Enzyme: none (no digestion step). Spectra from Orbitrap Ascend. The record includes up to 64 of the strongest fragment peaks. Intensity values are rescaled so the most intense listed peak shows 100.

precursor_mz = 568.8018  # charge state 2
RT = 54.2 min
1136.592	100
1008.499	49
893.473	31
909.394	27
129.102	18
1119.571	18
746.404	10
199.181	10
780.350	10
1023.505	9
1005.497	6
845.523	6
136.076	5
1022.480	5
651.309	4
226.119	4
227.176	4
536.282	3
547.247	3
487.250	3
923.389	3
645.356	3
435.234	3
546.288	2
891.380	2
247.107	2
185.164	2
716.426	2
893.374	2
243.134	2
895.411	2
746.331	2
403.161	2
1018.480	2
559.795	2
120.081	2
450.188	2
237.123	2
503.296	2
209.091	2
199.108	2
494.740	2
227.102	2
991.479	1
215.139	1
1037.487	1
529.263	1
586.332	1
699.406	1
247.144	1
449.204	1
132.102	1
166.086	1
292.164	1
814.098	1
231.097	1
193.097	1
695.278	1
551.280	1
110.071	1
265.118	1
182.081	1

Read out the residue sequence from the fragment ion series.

The precursor ion (m/z 568.8018, charge 2+) has a neutral mass of 1135.589 Da.

Reading from the C-terminal end, the y series starts at water plus a proton (19.018):
y1 132.102: +113.084 = L/I
y(n) 546.288: +414.186 = a gap of unknown composition
y(n) 645.356: +99.068 = V
y(n) 746.404: +101.048 = T
y(n) 893.473: +147.069 = F
y(n) 1008.499: +115.026 = D
Mass difference, last y ion to MH+: 128.10 = K

These steps get as far as KDFTV<414.186>L, leaving the gaps open. Leu and Ile weigh the same, so both are written L.

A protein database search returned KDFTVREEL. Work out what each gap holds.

414.186 Da is REE, whose residues add up to 414.186.
The peptide's calculated mass is 1135.587 Da.

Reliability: 0.99
Matched peaks: {"imm(F)": 120.08, "y1": 132.10, "b2-H2O": 226.12, "b2-NH3": 227.10, "y2-H2O": 243.13, "b8-NH3^2": 494.74, "y4-NH3": 529.26, "y4": 546.29, "precursor-H2O^2": 559.80, "y5": 645.36, "y6": 746.40, "y7": 893.47, "y8-NH3": 991.48, "b8": 1005.50, "y8": 1008.50, "precursor": 1136.59}